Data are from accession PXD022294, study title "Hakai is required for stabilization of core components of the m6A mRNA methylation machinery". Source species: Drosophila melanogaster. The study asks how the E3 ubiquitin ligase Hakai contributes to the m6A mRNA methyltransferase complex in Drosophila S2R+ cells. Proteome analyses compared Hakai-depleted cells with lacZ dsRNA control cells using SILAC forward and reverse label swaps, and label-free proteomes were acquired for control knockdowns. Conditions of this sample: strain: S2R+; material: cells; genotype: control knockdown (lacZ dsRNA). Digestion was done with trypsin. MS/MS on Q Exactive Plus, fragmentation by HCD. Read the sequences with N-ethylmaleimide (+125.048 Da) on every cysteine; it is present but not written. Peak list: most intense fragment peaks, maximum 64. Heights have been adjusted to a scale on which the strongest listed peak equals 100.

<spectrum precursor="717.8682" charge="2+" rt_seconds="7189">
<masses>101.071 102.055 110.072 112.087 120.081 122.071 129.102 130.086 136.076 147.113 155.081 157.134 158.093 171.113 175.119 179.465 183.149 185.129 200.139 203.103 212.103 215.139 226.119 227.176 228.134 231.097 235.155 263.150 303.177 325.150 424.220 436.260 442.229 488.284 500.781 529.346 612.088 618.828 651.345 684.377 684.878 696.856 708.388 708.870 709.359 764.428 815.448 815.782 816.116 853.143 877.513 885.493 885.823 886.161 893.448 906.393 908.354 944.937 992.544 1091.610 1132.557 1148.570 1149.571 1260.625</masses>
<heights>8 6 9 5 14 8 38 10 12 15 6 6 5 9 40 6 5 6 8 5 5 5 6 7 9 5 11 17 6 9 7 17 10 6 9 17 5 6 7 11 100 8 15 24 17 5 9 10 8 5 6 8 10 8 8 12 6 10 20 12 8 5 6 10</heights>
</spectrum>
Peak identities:
y1 +R: 175.12
y2 +Q: 303.18
y4 +LI: 529.35
y7^2 +ARD: 436.26
y8^2 +E: 500.78
b8: 906.39
b10 +LI: 1132.56
b11 +Q: 1260.63
y1-17: 158.09
parent-18^2: 708.87
parent-17^2: 709.36
immonium Q: 101.07
immonium E: 102.06
immonium R-17: 112.09
immonium F: 120.08
Best hit: FSAEEARDLIQR (highly likely)
Mods: none | Formula: C61H99N19O21 | Theoretical neutral mass: 1433.7263 Da | Explained intensity: 27% | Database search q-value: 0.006 | Source protein: Pre-mRNA-processing-splicing factor 8 (Prp8, A1Z8U0) | Protein's organism: Drosophila melanogaster | Order taken from the database: F1-E4, A6-D8